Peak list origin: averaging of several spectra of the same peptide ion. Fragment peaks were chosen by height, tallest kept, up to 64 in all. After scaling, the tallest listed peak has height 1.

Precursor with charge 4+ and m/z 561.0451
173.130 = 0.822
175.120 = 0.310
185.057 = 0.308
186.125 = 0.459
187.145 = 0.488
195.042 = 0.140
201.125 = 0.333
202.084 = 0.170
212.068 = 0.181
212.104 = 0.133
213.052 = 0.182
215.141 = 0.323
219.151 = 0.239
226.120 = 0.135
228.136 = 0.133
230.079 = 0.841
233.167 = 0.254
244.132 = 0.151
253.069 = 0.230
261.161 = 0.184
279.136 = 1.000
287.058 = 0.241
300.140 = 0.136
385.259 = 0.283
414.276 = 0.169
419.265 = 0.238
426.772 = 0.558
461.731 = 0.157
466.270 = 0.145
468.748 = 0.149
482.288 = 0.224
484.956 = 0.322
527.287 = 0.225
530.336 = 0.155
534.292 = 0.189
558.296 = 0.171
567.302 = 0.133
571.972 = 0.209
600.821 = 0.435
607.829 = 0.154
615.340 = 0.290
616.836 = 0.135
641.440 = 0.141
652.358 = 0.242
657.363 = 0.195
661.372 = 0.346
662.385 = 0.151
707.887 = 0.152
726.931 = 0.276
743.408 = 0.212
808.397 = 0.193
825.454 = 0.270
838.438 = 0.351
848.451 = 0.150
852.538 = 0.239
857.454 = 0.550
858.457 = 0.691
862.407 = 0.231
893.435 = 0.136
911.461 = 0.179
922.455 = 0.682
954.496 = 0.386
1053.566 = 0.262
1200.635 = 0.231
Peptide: DNIGKPMATLFVEYKDSGKK
Assignment confidence: 99%
Also possible: none in contention
Elemental formula: C100H161N25O31S | Bond coverage: 12 of 19 | Protein's organism: Escherichia coli
Fragment annotation: 202.084 = a(2); 212.068 = b(2)-H2O; 213.052 = b(2)-NH3; 230.079 = b(2); 300.140 = int PMA; 419.265 = y(4); 468.748 = y(8)-H2O++; 527.287 = y(9)++; 534.292 = y(5); 571.972 = y(15)+++; 600.821 = y(10)++; 657.363 = y(11)++; 662.385 = y(6); 707.887 = y(12)++; 743.408 = y(13)++; 825.454 = y(7); 848.451 = y(15)-H2O++; 857.454 = y(15)++; 954.496 = y(8); 1053.566 = y(9); 1200.635 = y(10)

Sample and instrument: organism=Escherichia coli. Fragmented using HCD.